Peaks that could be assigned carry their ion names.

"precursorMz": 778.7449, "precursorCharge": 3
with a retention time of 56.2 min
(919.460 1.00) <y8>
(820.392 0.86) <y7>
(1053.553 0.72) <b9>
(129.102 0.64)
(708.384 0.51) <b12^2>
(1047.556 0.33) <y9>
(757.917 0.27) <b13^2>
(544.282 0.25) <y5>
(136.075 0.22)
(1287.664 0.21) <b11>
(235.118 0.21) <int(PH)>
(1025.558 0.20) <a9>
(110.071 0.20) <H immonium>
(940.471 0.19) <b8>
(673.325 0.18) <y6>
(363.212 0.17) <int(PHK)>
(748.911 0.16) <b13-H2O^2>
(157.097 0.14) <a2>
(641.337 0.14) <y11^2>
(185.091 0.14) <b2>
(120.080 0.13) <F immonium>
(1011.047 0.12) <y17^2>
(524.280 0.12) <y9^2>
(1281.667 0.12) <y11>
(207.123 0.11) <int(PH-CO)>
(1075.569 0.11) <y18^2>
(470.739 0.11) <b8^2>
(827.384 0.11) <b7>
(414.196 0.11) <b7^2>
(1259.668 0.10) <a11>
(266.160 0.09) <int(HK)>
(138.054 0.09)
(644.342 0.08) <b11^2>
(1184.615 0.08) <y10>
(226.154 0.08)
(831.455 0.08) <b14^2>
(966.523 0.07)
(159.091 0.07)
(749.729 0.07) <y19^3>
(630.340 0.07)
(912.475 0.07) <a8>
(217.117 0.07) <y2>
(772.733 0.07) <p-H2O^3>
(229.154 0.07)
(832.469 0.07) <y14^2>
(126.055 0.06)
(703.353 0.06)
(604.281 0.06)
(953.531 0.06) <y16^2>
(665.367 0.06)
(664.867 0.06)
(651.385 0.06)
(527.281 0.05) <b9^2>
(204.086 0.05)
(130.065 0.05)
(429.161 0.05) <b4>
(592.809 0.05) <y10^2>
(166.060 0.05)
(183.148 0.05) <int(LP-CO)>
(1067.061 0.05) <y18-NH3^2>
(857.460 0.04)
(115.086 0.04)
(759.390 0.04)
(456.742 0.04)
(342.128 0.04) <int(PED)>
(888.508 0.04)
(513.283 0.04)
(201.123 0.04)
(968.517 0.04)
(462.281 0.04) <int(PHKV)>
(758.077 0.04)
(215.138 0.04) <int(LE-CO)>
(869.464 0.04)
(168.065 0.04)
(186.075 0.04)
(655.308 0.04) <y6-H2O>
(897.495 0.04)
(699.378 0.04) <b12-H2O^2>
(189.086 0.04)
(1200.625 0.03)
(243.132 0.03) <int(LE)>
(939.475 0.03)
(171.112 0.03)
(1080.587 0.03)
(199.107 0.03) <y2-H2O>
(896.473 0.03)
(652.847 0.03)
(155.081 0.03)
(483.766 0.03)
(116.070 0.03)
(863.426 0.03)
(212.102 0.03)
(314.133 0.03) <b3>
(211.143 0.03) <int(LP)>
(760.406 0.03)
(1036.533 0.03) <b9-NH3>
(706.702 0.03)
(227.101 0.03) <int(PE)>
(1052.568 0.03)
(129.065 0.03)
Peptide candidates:
1. SPEDLERLLPHKVFEGNRPT [99%]
PTMs: none; Elemental formula: C103H164N30O32; Source protein: Glucose-6-phosphate isomerase (GPI, P06744); Organism: Homo sapiens; Residues the ladder does not order: L5-E6, G16-R18, P19-T20

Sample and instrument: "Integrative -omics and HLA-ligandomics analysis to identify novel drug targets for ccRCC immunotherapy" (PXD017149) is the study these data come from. Derived from Homo sapiens. The sample: material: tumor tissue; clinical group: clear cell renal cell carcinoma; extract: HLA class II peptides (Tü39 and L243 immunoprecipitation). No digest: the peptides were measured without adding a protease. Mass spectrometer LTQ Orbitrap, fragmentation HCD.